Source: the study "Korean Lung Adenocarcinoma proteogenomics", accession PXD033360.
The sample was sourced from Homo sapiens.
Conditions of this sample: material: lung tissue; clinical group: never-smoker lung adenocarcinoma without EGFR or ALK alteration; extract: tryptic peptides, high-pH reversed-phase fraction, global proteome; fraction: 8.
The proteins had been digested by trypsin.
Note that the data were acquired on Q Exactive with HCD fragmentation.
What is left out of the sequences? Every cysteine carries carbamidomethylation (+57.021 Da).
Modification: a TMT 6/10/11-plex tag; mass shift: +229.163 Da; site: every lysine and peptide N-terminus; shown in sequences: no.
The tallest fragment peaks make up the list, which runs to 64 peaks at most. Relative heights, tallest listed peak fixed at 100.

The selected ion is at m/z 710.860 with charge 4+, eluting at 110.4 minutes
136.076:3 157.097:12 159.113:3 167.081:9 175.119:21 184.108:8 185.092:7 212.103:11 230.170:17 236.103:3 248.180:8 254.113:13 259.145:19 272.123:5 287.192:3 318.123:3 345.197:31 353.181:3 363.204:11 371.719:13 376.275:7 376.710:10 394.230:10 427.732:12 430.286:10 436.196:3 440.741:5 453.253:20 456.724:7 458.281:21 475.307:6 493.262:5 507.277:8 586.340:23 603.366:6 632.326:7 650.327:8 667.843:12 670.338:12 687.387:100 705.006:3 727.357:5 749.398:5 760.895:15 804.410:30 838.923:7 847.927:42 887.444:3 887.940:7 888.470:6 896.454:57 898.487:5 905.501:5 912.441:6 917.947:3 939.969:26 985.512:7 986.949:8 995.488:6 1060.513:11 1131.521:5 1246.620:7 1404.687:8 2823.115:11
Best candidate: DIQM[Oxidation]TQSPSSVSASVGDRVTITCR (98%)
PTMs: oxidation on M4
Molecular formula: C112[13C]4H199N34[15N]O43S2
Calculated monoisotopic mass: 2839.4007 Da
Share of listed intensity explained: 60%
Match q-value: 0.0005
Neutral mass: 2839.411 Da
Cleavage: one end was not made by the enzyme
Stretches of unproven order: M4-Q6, V11-S12, S14-D17, T20-I21, T22-C23
Assigned peaks: y1 (175.119); y3 (436.196); y5 (650.327); y6 (749.398); y7 (905.501); y7 2+ (453.253); y11 2+ (632.326); y12 2+ (667.843); y14 2+ (760.895); y15 2+ (804.410); y16 2+ (847.927); y17 2+ (896.454); y18 2+ (939.969); b1 (345.197); b2 (458.281); b3 (586.340); y2-NH3 (318.123); y7-NH3 (888.470); y9-NH3 (1060.513); y11-NH3 (1246.620); y13-NH3 (1404.687); y16-H2O 2+ (838.923); y17-H2O 2+ (887.444); y17-NH3 2+ (887.940); y19-NH3 2+ (995.488); b6-CH4SO (898.487); b7-CH4SO (985.512); a2 (430.286); internal VG (157.097); internal SP-H2O (167.081); internal SP (185.092); internal SPS-H2O (254.113); internal SPS (272.123); whole tag (230.170)